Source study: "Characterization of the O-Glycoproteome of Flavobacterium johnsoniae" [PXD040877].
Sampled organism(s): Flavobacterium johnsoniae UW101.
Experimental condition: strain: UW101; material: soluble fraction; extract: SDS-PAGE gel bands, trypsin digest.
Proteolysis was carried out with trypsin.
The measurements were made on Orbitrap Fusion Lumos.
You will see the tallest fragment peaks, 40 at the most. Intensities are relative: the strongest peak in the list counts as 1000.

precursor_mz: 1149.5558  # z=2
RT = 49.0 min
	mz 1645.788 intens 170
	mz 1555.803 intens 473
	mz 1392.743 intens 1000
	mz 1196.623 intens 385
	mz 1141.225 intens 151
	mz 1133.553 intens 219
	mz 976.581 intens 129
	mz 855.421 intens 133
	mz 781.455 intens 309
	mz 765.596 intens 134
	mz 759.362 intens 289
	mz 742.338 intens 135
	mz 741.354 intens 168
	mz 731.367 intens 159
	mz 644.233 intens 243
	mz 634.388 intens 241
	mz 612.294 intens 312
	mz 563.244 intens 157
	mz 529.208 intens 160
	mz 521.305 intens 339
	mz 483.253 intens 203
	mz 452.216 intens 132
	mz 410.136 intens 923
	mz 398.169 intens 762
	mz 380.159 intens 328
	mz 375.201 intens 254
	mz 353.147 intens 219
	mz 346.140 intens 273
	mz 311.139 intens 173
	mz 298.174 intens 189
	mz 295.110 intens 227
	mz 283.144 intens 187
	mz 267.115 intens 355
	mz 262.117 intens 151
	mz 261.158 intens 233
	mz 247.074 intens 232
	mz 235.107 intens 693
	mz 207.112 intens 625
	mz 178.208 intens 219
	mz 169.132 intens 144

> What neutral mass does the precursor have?
The calculation (m/z − 1.00728) × 2 returns 2297.097 Da.

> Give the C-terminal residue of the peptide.
Lysine, symbol K.

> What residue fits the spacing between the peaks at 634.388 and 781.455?
Here the gap is 147.067, a match for phenylalanine (F) with its residue mass of 147.068.

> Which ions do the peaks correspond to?
521.305 = y4, 634.388 = y5 +L, 781.455 = y6 +F, 1196.623 = y10, 1392.743 = y12 +PV, 1555.803 = y13 +Y, 235.107 = b2 +SF, 398.169 = b3 +Y, 529.208 = b4 +M, 644.233 = b5 +D, 380.159 = b3-H2O, 207.112 = a2, 247.074 = internal MD, 261.158 = internal FL, 262.117 = internal NF, 267.115 = internal YM-CO, 283.144 = internal FY-CO, 295.110 = internal YM, 298.174 = internal PVT, 311.139 = internal FY, 346.140 = internal MDV, 375.201 = internal FLN, 410.136 = internal YMD, 483.253 = internal PVTNA, 612.294 = internal PVTNAE

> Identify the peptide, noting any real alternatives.
SFYMDVYPVTNAEFLNFIK
Probability correct: 99%

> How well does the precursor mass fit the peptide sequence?
Computed m/z 1149.5612, giving -4.7 ppm error.